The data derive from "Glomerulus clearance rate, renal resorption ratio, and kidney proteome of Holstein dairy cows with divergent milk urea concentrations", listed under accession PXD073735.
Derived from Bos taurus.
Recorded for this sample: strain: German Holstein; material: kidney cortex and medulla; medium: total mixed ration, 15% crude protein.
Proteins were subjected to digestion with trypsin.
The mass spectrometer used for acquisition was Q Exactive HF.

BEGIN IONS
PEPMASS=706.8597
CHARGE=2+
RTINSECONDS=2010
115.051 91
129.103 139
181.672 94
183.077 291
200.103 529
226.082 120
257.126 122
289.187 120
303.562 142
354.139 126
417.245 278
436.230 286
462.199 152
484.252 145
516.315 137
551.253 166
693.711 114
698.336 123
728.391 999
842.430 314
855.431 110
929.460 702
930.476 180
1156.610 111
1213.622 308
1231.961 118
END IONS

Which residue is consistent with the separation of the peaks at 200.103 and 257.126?
Gap: 57.023 | Match: glycine (G) | Residue mass: 57.021

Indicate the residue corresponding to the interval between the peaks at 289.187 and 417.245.
Delta = 128.058; match: glutamine (Q) (residue mass 128.059).

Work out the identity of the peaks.
289.187 -> y3, 417.245 -> y4, 516.315 -> y5, 728.391 -> y7, 842.430 -> y8, 929.460 -> y9, 1156.610 -> y11, 1213.622 -> y12, 200.103 -> b2, 257.126 -> b3, 484.252 -> b5, 129.103 -> y1-H2O, 183.077 -> b2-NH3, 354.139 -> b4-NH3, 698.336 -> p-NH3²⁺

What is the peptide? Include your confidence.
AQGNLSNPDVQAAK (confidence 0.99)

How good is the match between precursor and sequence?
Error -0.5 ppm vs. calculated m/z 706.8601.

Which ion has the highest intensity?
The annotation at m/z 728.391 is y7, which stands for the last 7 residues (PDVQAAK), charge 1+.